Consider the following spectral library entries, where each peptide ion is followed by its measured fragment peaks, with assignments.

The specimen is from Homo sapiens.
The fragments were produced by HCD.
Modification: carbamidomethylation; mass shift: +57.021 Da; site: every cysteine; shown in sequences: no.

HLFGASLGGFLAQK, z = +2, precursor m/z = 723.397
101.071 31 imm(Q)
108.045 73
110.072 589 imm(H)
120.081 248 imm(F)
129.102 167 y1-H2O
130.086 41 y1-NH3
136.076 33
138.066 91
143.118 37
147.113 138 y1
175.119 29
178.134 76
183.149 34
185.129 95 internal-LA
201.102 167
201.123 71 internal-SL
223.155 832 a2
233.165 33
240.134 38
242.150 341
251.150 999 b2
256.143 34
257.160 66 y2-H2O
258.144 123 y2-NH3
275.170 63 y2
284.139 226
294.181 39
311.173 30
327.239 189
339.203 62
346.208 143 y3
380.208 249 b3-H2O
398.217 111 b3
431.207 209
432.256 30
441.248 164
459.291 80 y4
526.281 59 b5
546.320 330
550.286 64
569.313 31
578.276 63
627.325 68
640.353 70
714.395 37 precursor-H2O 2+
720.410 126 y7
726.398 30 b7
753.435 82
832.439 30
840.437 98 b9
850.449 33
881.494 101
920.515 98 y9
921.496 33
923.477 29
987.503 127 b10
994.583 28
1048.578 198 y11
1049.569 80
1091.632 543
1100.582 40 b11
1171.612 74 b12
1195.646 642 y12
1308.718 108 y13
Conf.: 0.99

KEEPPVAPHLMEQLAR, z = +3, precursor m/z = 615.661
110.071 75 imm(H)
129.102 356
144.468 29
169.133 93 internal-PV-CO
175.118 73 y1
197.129 72 internal-PV
207.123 62 internal-PH-CO
235.118 110 internal-PH
240.136 171 b2-H2O
241.117 65 b2-NH3
256.391 48
266.187 44
338.843 46
365.216 98 internal-PPVA
370.162 78 b3-NH3
385.688 45
387.187 104 b3
405.214 77
487.300 103 y4
493.258 116 b9 2+
499.266 95 y8 2+
547.790 242 y9 2+
571.327 61
583.311 64 y10 2+
609.984 89 precursor-NH3 3+
619.055 63
627.659 58
681.366 373 y12 2+
681.876 67
729.898 999 y13 2+
738.046 59
747.383 536 y6
751.396 319 b7
773.545 53
785.412 83 y14-H2O 2+
843.449 64 y7-NH3
860.471 463 y7
993.284 57
997.518 77 y8
998.520 85 y8 isotope
1094.574 561 y9
1165.610 181 y10
1264.708 71
1361.708 88
1465.934 68
Conf.: 0.99

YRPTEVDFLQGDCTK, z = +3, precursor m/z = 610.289
129.102 79 y1-H2O
130.086 34 y1-NH3
136.076 131 imm(Y)
147.113 64 y1
165.102 26
187.107 25 internal-VD-CO
215.103 74 internal-VD
233.165 54
235.107 50 internal-DF-CO
235.143 35
239.094 71
242.149 32 internal-LQ
248.160 77 y2
260.087 40
263.103 40 internal-DF
276.132 35
285.009 43
299.061 65
301.113 37 internal-QGD
303.145 91 b2-NH3
320.171 98 b2
343.124 42
345.647 86 y6-H2O 2+
346.144 41
355.069 360
373.695 30 b6 2+
378.166 63
408.192 171 y3
415.036 25
431.208 80 b7 2+
454.155 30
482.232 34
490.747 33
504.742 76 b8 2+
523.216 66 y4
542.244 59 y9 2+
557.301 39
557.801 56
561.275 25
580.239 633 y5
619.322 41 a5
645.356 61
647.313 282 b5
690.286 156 y6-H2O
691.271 498 y6-NH3
708.296 429 y6
718.385 37 a6
744.425 125
746.380 93 b6
786.344 41
789.415 24
821.381 212 y7
843.512 43
861.409 999 b7
909.398 27
944.503 61
968.448 56 y8
980.483 50 a8
990.479 26
1006.559 42
1008.478 563 b8
1083.479 49 y9
1093.568 73 a9
1121.564 142 b9
Conf.: 0.99

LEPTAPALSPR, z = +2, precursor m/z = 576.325
84.045 58 imm(E-H2O)
84.081 131
86.097 549 imm(L/I)
101.071 266
102.055 86 imm(E)
110.072 38
120.081 72
129.102 247
130.065 57
130.086 138
136.076 51
143.118 61
147.113 340
159.092 40
171.113 329 internal-PT-CO
171.149 41
172.072 34
175.119 60 y1
181.097 224 internal-PT-H2O
198.087 79
199.108 257 internal-PT
200.140 34
201.124 40 internal-LS
215.139 393 a2
217.082 34
225.160 38
230.150 33
243.134 240 b2
248.161 122
252.134 459 internal-PTA-H2O
260.197 132
269.161 141
270.145 195 internal-PTA
270.181 113
280.129 85
297.156 96
320.692 237 y6 2+
330.091 34
341.217 37
356.211 110 y7 2+
359.204 51 y3
455.261 686 y9 2+
472.286 48 y4
490.288 77
516.255 66
524.770 136
543.325 51 y5
559.240 54
581.377 37
605.316 80
640.377 999 y6
695.331 39
711.417 383 y7
752.382 285
766.373 48
782.370 69
789.341 38
812.463 274 y8
820.421 56
822.448 61
881.434 45
909.515 614 y9
931.433 45
975.476 131
Conf.: 0.99